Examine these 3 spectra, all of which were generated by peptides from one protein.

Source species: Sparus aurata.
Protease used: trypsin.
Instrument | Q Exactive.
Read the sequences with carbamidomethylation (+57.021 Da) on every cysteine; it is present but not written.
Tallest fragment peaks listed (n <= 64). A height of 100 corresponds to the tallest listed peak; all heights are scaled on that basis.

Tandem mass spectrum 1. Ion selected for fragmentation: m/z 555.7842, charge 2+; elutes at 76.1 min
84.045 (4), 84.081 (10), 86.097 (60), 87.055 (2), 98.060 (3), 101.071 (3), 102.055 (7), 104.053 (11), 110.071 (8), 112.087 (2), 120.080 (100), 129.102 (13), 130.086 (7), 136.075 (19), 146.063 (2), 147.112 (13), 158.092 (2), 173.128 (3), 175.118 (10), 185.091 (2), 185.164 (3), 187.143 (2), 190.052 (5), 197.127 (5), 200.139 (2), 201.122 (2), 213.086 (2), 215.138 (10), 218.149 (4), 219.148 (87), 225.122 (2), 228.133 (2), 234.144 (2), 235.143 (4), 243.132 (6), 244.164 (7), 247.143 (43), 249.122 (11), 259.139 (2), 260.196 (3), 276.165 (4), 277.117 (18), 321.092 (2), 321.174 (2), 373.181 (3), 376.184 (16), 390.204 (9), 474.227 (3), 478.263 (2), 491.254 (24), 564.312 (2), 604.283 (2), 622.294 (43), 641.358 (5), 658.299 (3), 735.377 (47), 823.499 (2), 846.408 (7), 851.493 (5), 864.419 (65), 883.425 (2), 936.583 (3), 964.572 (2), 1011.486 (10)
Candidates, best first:
- VFELMTNTR, probability 0.99
Annotated peaks:
84.045 → immonium E-H2O
86.097 → immonium L/I
87.055 → immonium N
102.055 → immonium E
104.053 → immonium M
112.087 → immonium R-NH3
120.080 → immonium F
158.092 → y1-NH3
175.118 → y1
215.138 → EL-CO internal
219.148 → a2
225.122 → EL-H2O internal
243.132 → EL internal
247.143 → b2
249.122 → FE-CO internal
259.139 → y2-NH3
276.165 → y2
277.117 → FE internal
373.181 → y3-NH3
376.184 → b3
390.204 → y3
474.227 → y4-NH3
491.254 → y4
604.283 → y5-H2O
622.294 → y5
735.377 → y6
846.408 → y7-H2O
864.419 → y7
1011.486 → y8

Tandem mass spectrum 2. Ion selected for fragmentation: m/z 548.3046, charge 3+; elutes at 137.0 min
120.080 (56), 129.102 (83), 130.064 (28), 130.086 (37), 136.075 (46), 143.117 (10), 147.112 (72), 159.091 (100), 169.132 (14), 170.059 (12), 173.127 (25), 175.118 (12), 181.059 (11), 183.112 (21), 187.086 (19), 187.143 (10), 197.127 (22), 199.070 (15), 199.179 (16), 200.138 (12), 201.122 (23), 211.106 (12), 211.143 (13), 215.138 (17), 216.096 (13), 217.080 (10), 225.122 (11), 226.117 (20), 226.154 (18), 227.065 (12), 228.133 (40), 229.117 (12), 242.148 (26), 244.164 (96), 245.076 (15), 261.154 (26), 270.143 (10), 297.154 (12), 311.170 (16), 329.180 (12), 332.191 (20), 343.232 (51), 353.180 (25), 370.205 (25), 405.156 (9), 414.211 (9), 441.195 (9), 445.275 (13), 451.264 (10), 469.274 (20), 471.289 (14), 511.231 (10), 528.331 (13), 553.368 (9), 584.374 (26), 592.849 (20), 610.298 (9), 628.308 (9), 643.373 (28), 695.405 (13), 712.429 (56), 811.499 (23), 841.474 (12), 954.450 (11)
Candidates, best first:
- LNTVSMWVQLQVPK, probability 0.99
Annotated peaks:
129.102 → y1-H2O
130.086 → y1-NH3
147.112 → y1
159.091 → immonium W
200.138 → a2
211.106 → b2-NH3
226.154 → y2-H2O
228.133 → b2
244.164 → y2
311.170 → b3-H2O
329.180 → b3
343.232 → y3
370.205 → QLQ internal
405.156 → SMW internal
414.211 → WVQ internal
469.274 → VQLQ internal
471.289 → y4
584.374 → y5
628.308 → b6-H2O
695.405 → y6-NH3
712.429 → y6
811.499 → y7

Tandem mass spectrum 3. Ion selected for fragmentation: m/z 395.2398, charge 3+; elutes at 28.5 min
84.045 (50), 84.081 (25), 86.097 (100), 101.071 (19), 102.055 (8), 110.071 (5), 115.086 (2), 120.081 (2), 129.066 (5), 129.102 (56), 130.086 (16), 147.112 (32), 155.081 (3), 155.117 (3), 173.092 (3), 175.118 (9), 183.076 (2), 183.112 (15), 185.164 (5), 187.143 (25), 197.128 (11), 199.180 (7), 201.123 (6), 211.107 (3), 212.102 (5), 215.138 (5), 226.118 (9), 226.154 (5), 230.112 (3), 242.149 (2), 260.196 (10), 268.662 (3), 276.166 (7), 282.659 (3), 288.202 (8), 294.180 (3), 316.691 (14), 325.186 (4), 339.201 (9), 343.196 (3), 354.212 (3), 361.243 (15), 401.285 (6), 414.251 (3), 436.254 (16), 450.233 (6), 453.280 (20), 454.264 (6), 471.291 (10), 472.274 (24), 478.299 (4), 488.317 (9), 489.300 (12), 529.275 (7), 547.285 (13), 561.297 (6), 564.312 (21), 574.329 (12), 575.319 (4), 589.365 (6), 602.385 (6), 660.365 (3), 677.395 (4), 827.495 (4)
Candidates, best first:
- EVKPQIQTLK, probability 0.99
Annotated peaks:
84.045 → immonium E-H2O
84.081 → immonium K-NH3
86.097 → immonium L/I
101.071 → immonium Q
102.055 → a1
129.102 → y1-H2O
130.086 → y1-NH3
147.112 → y1
187.143 → TL-CO internal
197.128 → TL-H2O internal
201.123 → a2
211.107 → b2-H2O
212.102 → QT-H2O internal
215.138 → TL internal
226.118 → PQ internal
226.154 → KP internal
230.112 → QT internal
242.149 → QI internal
260.196 → y2
282.659 → b5-H2O^2+
325.186 → IQT-H2O internal
339.201 → b3-H2O
343.196 → IQT internal
354.212 → KPQ internal
361.243 → y3
414.251 → y7^2+
436.254 → b4-H2O
453.280 → VKPQ internal
454.264 → b4
471.291 → y4-H2O
472.274 → y4-NH3
478.299 → y8^2+
489.300 → y4
564.312 → b5-H2O
602.385 → y5
677.395 → b6-H2O
827.495 → y7

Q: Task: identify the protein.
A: Proteasome activator complex subunit 1 (PSME1, A0A671VJV3).

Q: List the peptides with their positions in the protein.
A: EVKPQIQTLK (141-150), LNTVSMWVQLQVPK (153-166), VFELMTNTR (181-189).

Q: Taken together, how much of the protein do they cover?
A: In residues: 33 of 274, or 12%.